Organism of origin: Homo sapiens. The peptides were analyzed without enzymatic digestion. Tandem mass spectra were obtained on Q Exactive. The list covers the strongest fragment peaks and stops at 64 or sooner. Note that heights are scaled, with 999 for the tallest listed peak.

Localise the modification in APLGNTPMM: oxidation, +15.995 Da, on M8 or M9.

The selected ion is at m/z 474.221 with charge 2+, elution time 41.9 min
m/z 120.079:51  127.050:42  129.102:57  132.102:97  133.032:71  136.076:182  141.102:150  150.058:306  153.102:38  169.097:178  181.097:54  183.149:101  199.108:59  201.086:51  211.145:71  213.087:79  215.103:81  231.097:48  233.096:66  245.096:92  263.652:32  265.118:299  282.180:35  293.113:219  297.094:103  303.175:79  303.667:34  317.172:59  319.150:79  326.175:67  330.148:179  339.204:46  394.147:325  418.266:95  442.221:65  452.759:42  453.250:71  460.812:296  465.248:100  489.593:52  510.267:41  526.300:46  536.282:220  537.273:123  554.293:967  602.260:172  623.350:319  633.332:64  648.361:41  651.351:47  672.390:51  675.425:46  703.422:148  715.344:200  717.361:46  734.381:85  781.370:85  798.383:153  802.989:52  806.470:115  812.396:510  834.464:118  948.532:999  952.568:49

y1 at 150.058 and b8 at 798.383 will fit M8 but will not fit M9. Site assignment: M8 (APLGNTPM(+15.99)M).

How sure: high
Assignments: 141.102 is a2 | 150.058 is y1 | 169.097 is b2 | 233.096 is y2-CH4SO | 282.180 is b3 | 297.094 is y2 | 330.148 is y3-CH4SO | 339.204 is b4 | 394.147 is y3 | 442.221 is parent-CH4SO 2+ | 453.250 is b5 | 526.300 is a6 | 536.282 is b6-H2O | 537.273 is b6-NH3 | 554.293 is b6 | 602.260 is y6-CH4SO | 623.350 is a7 | 633.332 is b7-H2O | 651.351 is b7 | 715.344 is y7-CH4SO | 734.381 is b8-CH4SO | 798.383 is b8 | 812.396 is y8-CH4SO